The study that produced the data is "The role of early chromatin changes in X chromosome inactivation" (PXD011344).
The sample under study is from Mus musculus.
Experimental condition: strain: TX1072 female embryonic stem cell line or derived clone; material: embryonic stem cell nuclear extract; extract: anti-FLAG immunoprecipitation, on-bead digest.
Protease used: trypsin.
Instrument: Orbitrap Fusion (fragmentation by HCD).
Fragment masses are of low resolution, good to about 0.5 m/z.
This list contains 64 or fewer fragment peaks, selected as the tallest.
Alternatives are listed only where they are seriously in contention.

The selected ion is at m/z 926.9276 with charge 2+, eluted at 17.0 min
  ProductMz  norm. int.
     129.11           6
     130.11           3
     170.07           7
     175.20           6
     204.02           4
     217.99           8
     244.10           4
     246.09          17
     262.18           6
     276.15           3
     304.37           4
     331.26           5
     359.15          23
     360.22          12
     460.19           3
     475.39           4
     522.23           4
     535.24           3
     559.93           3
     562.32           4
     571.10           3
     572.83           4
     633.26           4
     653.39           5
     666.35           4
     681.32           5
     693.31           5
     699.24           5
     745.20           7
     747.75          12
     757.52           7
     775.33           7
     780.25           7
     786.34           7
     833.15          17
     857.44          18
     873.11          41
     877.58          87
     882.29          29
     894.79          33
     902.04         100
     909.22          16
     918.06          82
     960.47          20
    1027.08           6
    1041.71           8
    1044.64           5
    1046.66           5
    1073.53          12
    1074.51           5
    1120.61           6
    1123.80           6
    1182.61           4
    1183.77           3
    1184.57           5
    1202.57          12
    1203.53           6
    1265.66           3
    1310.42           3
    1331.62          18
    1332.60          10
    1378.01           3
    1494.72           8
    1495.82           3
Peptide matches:
1. NMLYEELSSSHSDRGK 0.99
Chemical formula: C76H121N23O29S
Intensity explained: 40%
Neutral mass: 1851.841 Da
Order not shown by the fragments: N1-M2, G15-K16
Marked peaks:
ion	m/z
y2	204.02
y3	360.22
y4	475.39
y5	562.32
y6	699.24
y7	786.34
y9	960.47
y10	1073.53
y11	1202.57
y12	1331.62
y12²⁺	666.35
y13	1494.72
b2	246.09
b3	359.15
b4	522.23
b6	780.25
y1-H2O	129.11
y6-H2O	681.32
y11-H2O	1184.57
b5-H2O	633.26
a2	217.99
a3	331.26
y13²⁺ or b13²⁺	747.75
precursor-H2O²⁺	918.06
y10 13C	1074.51
y11 13C	1203.53
y12 13C	1332.60
y13 13C	1495.82